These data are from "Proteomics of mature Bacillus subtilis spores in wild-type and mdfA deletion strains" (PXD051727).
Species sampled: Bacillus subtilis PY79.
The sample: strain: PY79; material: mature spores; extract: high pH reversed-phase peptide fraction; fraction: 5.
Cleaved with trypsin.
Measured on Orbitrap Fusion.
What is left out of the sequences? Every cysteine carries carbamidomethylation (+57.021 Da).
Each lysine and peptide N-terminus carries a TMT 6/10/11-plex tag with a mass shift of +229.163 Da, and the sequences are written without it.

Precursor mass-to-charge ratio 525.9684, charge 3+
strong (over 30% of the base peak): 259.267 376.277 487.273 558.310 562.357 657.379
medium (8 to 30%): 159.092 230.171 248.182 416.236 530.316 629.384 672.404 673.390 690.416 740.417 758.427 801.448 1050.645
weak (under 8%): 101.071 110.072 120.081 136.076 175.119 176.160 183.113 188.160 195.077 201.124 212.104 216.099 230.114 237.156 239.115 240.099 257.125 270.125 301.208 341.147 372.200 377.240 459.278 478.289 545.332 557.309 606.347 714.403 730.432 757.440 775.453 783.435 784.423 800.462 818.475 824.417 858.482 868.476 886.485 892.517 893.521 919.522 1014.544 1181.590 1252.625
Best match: ADAAVTQQWK (prob. 0.99)
Modified residues: only the fixed ones
Mass error: +0.7 ppm
Share of listed intensity explained: 77%
Bond coverage: 9 of 9
Protein match: Ribosome biogenesis GTPase A (rbgA, O31743)
Protein positions: 63-72
Species: Bacillus subtilis
Residues the ladder does not order: none
Ions assigned: [(101.071, "immonium Q"), (159.092, "immonium W"), (183.113, "internal-VT-H2O"), (201.124, "internal-VT"), (212.104, "internal-TQ-H2O"), (230.114, "internal-TQ"), (230.171, "whole tag"), (257.125, "internal-QQ"), (301.208, "b1"), (376.277, "y1"), (416.236, "b2"), (459.278, "a3"), (487.273, "b3"), (530.316, "a4"), (545.332, "y2-NH3"), (558.310, "b4"), (562.357, "y2"), (629.384, "a5"), (657.379, "b5"), (672.404, "y3-H2O"), (673.390, "y3-NH3"), (690.416, "y3"), (730.432, "a6"), (740.417, "b6-H2O"), (758.427, "b6"), (800.462, "y4-H2O"), (801.448, "y4-NH3"), (818.475, "y4"), (868.476, "b7-H2O"), (886.485, "b7"), (919.522, "y5"), (1014.544, "b8")]